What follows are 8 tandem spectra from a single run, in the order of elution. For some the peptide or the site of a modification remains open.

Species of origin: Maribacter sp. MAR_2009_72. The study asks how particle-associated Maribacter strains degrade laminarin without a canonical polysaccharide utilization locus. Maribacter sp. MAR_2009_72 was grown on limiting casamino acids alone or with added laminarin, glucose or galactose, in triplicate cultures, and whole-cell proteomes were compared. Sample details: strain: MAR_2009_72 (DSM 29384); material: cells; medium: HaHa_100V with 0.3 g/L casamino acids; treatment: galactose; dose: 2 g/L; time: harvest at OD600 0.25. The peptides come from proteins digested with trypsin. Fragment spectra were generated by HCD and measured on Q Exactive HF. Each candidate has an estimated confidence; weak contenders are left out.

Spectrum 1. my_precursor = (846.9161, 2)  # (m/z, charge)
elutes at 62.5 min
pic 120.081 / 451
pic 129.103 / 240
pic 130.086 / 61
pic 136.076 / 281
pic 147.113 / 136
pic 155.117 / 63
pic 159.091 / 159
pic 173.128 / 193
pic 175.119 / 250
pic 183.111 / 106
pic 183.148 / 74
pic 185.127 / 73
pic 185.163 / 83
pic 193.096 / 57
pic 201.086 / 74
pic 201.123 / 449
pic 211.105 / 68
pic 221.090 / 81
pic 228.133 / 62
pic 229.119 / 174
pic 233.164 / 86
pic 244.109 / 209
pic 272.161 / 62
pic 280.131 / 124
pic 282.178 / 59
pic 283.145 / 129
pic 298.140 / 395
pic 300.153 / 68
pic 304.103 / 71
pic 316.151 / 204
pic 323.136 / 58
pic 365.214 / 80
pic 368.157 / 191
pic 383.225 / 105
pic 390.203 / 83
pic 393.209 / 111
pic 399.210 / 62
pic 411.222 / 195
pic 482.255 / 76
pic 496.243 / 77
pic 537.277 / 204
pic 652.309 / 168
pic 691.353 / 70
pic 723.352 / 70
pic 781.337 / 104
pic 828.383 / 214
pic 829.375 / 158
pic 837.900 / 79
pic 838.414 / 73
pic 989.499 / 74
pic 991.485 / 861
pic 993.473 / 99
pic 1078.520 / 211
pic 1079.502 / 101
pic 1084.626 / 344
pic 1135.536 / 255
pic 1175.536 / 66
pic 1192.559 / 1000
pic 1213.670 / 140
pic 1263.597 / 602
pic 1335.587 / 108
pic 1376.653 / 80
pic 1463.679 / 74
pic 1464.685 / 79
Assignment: EVSLAGGSPLEDFTNR at M+1
Match confidence: 99%
Not ruled out: none in contention
Molecular formula: C72H114N20O27 | Bond coverage: 12 of 15 | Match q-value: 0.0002
Fragment matches: 120.081 -> F immonium | 175.119 -> y1 | 185.127 -> int. LA | 201.123 -> a2 | 211.105 -> b2-H2O | 229.119 -> b2 | 272.161 -> int. SLA | 298.140 -> b3-H2O | 316.151 -> b3 | 390.203 -> y3 | 411.222 -> b4-H2O | 482.255 -> b5-H2O | 496.243 -> y8++ | 537.277 -> y4 | 652.309 -> y5 | 723.352 -> y14-H2O++ | 781.337 -> y6 | 837.900 -> p-NH3++ | 991.485 -> y8 | 1078.520 -> y9 | 1135.536 -> y10 | 1175.536 -> y11-NH3 | 1192.559 -> y11 | 1263.597 -> y12

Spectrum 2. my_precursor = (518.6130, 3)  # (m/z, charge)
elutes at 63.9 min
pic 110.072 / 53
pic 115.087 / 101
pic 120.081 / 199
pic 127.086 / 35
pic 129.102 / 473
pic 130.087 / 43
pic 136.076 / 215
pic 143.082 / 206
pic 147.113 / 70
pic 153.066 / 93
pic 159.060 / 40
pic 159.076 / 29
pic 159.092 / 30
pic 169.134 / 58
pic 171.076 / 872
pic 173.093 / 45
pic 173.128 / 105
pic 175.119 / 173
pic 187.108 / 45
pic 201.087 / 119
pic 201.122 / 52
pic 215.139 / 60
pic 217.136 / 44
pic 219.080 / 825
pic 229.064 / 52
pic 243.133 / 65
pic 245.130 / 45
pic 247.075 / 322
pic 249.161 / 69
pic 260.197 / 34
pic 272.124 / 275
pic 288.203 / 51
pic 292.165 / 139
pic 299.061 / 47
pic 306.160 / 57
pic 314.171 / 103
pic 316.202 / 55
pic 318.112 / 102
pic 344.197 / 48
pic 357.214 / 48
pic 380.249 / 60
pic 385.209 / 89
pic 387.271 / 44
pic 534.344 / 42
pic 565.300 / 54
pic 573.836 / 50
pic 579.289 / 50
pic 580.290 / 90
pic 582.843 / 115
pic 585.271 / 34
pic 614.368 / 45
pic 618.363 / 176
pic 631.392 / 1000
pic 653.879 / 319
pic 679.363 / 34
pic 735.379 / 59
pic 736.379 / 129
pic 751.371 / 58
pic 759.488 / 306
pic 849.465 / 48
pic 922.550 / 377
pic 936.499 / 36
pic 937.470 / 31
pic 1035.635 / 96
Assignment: DMAAELYKPFVIR at M+1
Match confidence: 99%
Not ruled out: none in contention
Molecular formula: C72H113N17O19S | Bond coverage: 11 of 12 | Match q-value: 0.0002
Fragment matches: 115.087 -> int. AA-CO | 120.081 -> F immonium | 136.076 -> Y immonium | 143.082 -> int. AA | 173.093 -> int. AE-CO | 175.119 -> y1 | 201.087 -> int. AE | 215.139 -> int. EL-CO | 217.136 -> int. PF-CO | 219.080 -> a2 | 229.064 -> b2-H2O | 243.133 -> int. EL | 245.130 -> int. PF | 247.075 -> b2 | 272.124 -> int. AAE | 288.203 -> y2 | 292.165 -> int. YK | 314.171 -> int. AEL | 316.202 -> y5++ | 318.112 -> b3 | 344.197 -> int. PFV | 380.249 -> y6++ | 385.209 -> int. AAEL | 387.271 -> y3 | 534.344 -> y4 | 573.836 -> y9-H2O++ | 582.843 -> y9++ | 614.368 -> y5-NH3 | 618.363 -> y10++ | 631.392 -> y5 | 653.879 -> y11++ | 759.488 -> y6 | 922.550 -> y7 | 1035.635 -> y8

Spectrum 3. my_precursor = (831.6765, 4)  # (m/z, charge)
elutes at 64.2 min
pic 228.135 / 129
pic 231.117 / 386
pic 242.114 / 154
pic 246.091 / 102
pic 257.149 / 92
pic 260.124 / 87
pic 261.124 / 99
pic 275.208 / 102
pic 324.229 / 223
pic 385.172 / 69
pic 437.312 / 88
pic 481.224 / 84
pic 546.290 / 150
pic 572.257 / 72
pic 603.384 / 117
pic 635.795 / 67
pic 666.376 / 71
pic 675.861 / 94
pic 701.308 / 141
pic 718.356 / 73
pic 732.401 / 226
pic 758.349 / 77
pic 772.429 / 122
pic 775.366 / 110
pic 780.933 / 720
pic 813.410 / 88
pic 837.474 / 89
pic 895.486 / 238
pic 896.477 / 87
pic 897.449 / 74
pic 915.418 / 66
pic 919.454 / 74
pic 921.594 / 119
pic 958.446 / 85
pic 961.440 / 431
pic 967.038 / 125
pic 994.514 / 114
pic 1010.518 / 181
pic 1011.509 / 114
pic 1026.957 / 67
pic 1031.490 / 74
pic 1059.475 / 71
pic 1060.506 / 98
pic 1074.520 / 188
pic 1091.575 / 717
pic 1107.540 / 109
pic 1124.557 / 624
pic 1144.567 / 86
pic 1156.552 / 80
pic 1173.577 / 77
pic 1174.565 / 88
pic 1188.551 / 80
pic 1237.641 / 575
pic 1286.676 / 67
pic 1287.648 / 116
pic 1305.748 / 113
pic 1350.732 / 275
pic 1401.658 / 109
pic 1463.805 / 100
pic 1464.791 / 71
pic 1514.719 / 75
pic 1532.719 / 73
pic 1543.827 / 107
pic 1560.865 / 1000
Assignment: VMMNIQHYGNTTSATLPLLLNDYESQIKK at M+1
Match confidence: 75%
Not ruled out: VMMN(deam)IQHYGNTTSATLPLLLNDYESQIKK, probability 5%; VMMNIQHYGN(deam)TTSATLPLLLNDYESQIKK, probability 5%
Either deamidation, or the instrument picked a heavier isotope.
Fragment matches (top candidate): 228.135 -> int. NI | 231.117 -> b2 | 242.114 -> int. TSA-H2O | 246.091 -> int. MN | 260.124 -> int. TSA | 275.208 -> y2 | 324.229 -> int. LPL | 437.312 -> int. LPLL | 572.257 -> b5-NH3 | 603.384 -> y5 | 675.861 -> y11++ | 732.401 -> y12++ | 772.429 -> y13-NH3++ | 780.933 -> y13++ | 837.474 -> y14++ | 895.486 -> y7 | 967.038 -> y17++ | 1010.518 -> y8 | 1091.575 -> b20-NH3++ | 1107.540 -> y9-NH3 | 1124.557 -> y9 | 1188.551 -> b10 | 1237.641 -> y10 | 1350.732 -> y11 | 1463.805 -> y12 | 1543.827 -> y13-NH3 | 1560.865 -> y13

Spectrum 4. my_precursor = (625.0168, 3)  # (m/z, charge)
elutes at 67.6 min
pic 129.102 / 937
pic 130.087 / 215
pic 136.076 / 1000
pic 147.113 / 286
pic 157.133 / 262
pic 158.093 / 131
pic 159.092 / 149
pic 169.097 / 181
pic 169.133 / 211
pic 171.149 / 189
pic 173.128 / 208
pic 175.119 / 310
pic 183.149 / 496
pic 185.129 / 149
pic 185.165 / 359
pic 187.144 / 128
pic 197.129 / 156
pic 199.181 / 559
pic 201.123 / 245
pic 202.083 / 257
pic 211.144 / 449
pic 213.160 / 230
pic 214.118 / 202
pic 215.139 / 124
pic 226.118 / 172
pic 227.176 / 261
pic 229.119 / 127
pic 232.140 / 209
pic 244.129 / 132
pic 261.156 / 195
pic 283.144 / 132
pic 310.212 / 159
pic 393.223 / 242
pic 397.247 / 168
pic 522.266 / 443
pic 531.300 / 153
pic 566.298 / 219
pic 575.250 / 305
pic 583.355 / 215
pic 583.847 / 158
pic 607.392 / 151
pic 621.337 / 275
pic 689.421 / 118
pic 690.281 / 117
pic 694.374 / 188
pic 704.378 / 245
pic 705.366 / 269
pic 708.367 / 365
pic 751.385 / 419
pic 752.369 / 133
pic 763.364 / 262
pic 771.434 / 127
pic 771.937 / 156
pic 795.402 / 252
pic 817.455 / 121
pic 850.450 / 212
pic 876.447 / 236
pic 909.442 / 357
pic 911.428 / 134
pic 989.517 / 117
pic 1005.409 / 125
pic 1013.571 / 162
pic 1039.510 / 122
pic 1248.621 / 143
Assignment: IIPIVSPLENSSVEFAR at M+2
Match confidence: 99%
Not ruled out: none in contention
Molecular formula: C85H139N21O26 | Bond coverage: 9 of 16 | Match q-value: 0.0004
Fragment matches: 158.093 -> y1-NH3 | 175.119 -> y1 | 199.181 -> a2 | 227.176 -> b2 | 310.212 -> int. PIV | 393.223 -> y3 | 397.247 -> int. PIVS | 522.266 -> y4 | 621.337 -> y5 | 708.367 -> y6 | 795.402 -> y7 | 909.442 -> y8 | 1248.621 -> y11

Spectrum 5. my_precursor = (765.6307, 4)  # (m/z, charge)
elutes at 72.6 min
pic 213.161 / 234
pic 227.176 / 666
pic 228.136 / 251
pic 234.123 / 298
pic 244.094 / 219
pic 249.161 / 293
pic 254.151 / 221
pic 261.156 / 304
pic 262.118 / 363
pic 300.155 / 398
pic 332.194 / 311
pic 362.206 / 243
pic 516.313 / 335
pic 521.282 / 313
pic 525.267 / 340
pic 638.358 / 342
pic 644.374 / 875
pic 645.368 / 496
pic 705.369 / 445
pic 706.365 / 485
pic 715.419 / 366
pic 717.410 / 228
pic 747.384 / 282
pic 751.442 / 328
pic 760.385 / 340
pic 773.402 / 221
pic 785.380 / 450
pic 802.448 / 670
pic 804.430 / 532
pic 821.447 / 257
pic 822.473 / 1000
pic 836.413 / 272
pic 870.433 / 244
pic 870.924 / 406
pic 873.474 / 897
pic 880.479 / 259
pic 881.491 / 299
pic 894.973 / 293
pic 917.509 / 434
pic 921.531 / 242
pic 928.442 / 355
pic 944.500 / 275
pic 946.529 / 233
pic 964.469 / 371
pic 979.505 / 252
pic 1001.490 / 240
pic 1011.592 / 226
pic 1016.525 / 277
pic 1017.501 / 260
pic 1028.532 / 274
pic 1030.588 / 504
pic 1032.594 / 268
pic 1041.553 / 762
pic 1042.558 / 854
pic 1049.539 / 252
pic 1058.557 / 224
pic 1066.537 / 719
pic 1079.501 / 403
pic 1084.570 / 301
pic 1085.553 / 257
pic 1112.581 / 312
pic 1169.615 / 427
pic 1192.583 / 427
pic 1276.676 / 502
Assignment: EGLFN(deam)DVDIALHWHPGAQNAASAGAALANK
Match confidence: 75%
Not ruled out: EGLFNDVDIALHWHPGAQNAASAGAALANK at M+1, probability 10%
Either deamidation, or the instrument picked a heavier isotope.
Fragment matches (top candidate): 261.156 -> y2 | 300.155 -> b3 | 332.194 -> y3 | 516.313 -> y5 | 644.374 -> y7 | 706.365 -> y16++ | 715.419 -> y8 | 802.448 -> y9 | 873.474 -> y10 | 928.442 -> b17-H2O++ | 944.500 -> y11 | 1001.490 -> b18++ | 1028.532 -> y21++ | 1058.557 -> y12

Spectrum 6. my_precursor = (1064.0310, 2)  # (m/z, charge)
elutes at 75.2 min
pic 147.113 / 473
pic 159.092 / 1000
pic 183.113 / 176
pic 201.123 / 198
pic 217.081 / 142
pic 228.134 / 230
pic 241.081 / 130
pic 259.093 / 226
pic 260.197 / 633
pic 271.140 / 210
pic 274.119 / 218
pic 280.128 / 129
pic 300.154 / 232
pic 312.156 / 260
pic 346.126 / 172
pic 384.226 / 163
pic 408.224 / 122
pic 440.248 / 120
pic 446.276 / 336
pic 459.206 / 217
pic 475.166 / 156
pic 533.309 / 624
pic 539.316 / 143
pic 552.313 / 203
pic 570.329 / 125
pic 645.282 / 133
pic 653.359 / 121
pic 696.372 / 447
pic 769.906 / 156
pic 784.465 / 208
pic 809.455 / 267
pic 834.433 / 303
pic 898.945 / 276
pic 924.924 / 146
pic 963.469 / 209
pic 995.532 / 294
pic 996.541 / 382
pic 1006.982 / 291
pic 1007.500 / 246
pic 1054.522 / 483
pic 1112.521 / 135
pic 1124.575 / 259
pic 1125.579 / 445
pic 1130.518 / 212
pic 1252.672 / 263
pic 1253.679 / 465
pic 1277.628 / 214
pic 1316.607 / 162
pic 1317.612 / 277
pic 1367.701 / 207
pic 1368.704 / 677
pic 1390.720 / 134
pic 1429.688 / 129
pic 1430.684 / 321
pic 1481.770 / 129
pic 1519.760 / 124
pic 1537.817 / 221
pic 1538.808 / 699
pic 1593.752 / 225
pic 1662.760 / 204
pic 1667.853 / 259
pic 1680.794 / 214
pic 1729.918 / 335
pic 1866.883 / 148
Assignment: LSEEEGLDKEWLYSWIK at M+2
Match confidence: 99%
Not ruled out: none in contention
Molecular formula: C99H145N21O31 | Bond coverage: 13 of 16 | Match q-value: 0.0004
Fragment matches: 147.113 -> y1 | 159.092 -> W immonium | 183.113 -> b2-H2O | 201.123 -> b2 | 217.081 -> int. SE | 241.081 -> int. EE-H2O | 259.093 -> int. EE | 260.197 -> y2 | 274.119 -> int. SW | 300.154 -> int. EGL | 312.156 -> b3-H2O | 346.126 -> int. SEE | 446.276 -> y3 | 459.206 -> b4 | 475.166 -> int. SEEE | 533.309 -> y4 | 696.372 -> y5 | 809.455 -> y6 | 924.924 -> b15-NH3++ | 995.532 -> y7 | 996.541 -> y7 M+1 | 1054.522 -> p-NH3++ | 1112.521 -> b10-H2O | 1124.575 -> y8 | 1125.579 -> y8 M+1 | 1130.518 -> b10 | 1252.672 -> y9 | 1253.679 -> y9 M+1 | 1316.607 -> b11 | 1317.612 -> b11 M+1 | 1367.701 -> y10 | 1368.704 -> y10 M+1 | 1429.688 -> b12 | 1430.684 -> b12 M+1 | 1537.817 -> y12 | 1538.808 -> y12 M+1 | 1662.760 -> b14-NH3

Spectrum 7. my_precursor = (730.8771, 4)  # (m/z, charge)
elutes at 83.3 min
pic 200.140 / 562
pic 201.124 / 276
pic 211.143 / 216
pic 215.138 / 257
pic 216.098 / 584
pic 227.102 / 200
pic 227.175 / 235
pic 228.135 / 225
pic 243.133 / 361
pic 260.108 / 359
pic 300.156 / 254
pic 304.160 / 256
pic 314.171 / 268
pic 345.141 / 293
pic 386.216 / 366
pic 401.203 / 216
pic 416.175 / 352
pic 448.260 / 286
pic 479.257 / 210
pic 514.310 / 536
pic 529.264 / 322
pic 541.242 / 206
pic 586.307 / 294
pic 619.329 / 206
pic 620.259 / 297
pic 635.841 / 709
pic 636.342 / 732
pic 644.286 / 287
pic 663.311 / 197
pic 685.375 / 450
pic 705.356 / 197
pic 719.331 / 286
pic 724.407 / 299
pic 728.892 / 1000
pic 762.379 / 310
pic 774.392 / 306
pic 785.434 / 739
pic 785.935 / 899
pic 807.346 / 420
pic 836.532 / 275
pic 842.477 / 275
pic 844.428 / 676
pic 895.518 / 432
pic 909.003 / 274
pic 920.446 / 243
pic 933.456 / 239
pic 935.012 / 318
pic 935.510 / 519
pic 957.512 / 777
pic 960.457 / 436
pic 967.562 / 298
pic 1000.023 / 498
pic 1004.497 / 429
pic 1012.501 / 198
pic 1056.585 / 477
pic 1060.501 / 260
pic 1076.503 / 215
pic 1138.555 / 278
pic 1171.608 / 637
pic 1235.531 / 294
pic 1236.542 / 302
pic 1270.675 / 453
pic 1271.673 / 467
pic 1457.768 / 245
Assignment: SQEAIDYIEGELLSVVDVINTDKGPGR at M+3
Match confidence: 99%
Not ruled out: none in contention
Molecular formula: C126H205N33O46 | Bond coverage: 17 of 26 | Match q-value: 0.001
Fragment matches: 200.140 -> int. IN-CO | 201.124 -> int. LS | 215.138 -> int. IE-CO | 216.098 -> b2 | 227.175 -> int. LL | 228.135 -> int. IN | 243.133 -> int. IE | 300.156 -> int. AID | 314.171 -> int. EAI | 345.141 -> b3 | 386.216 -> y4 | 401.203 -> int. SVVD | 416.175 -> b4 | 479.257 -> y9++ | 514.310 -> y5 | 529.264 -> b5 | 586.307 -> y11++ | 635.841 -> y12++ | 636.342 -> y12++ M+1 | 644.286 -> b6 | 685.375 -> y13++ | 728.892 -> y14++ | 785.434 -> y15++ | 785.935 -> y15++ M+1 | 807.346 -> b7 | 844.428 -> y8 | 935.012 -> y18++ | 935.510 -> y18++ M+1 | 957.512 -> y9 | 1056.585 -> y10 | 1171.608 -> y11 | 1270.675 -> y12 | 1271.673 -> y12 M+1

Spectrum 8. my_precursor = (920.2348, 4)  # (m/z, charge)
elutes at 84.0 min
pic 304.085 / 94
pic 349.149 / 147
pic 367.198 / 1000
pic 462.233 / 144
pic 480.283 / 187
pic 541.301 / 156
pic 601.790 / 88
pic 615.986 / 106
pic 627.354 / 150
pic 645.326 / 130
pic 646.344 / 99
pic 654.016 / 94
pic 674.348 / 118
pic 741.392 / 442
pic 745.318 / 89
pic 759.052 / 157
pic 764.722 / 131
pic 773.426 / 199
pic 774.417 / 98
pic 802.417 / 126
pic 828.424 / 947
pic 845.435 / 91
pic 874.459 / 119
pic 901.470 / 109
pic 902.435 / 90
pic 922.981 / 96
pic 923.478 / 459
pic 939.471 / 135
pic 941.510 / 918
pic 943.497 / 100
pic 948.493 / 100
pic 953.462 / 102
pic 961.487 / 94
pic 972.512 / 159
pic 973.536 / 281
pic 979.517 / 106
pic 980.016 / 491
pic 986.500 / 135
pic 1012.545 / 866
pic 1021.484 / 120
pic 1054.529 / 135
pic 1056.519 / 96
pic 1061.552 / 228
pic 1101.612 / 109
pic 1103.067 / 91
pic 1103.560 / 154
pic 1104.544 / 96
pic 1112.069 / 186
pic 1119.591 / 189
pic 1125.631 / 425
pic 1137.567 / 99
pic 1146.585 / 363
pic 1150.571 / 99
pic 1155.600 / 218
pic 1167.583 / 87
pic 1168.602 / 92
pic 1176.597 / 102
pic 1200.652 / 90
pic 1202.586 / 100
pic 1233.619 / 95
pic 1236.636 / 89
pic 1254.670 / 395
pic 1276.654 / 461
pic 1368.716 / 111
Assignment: TVKPN(deam)GYLVKPFEQQDLYTSIEIALSNFIYGK at M+1
Match confidence: 90%
Not ruled out: none in contention
Molecular formula: C172H262N38O51 | Bond coverage: 17 of 31
Fragment matches: 349.149 -> int. SNF | 367.198 -> y3 | 462.233 -> int. LSNF | 480.283 -> y4 | 541.301 -> b5 | 615.986 -> b16+++ | 627.354 -> y5 | 645.326 -> int. PN(deam)GYLV | 741.392 -> y6 | 745.318 -> int. PFEQQD | 828.424 -> y7 | 874.459 -> b8 | 923.478 -> b16++ | 941.510 -> y8 | 973.536 -> b9 | 979.517 -> b26+++ | 980.016 -> b17++ | 1012.545 -> y9 | 1061.552 -> b18++ | 1103.067 -> b19-H2O++ | 1103.560 -> b19-NH3++ | 1112.069 -> b19++ | 1125.631 -> y10 | 1146.585 -> b20-H2O++ | 1155.600 -> b20++ | 1254.670 -> y11 | 1276.654 -> b22++ | 1368.716 -> b24++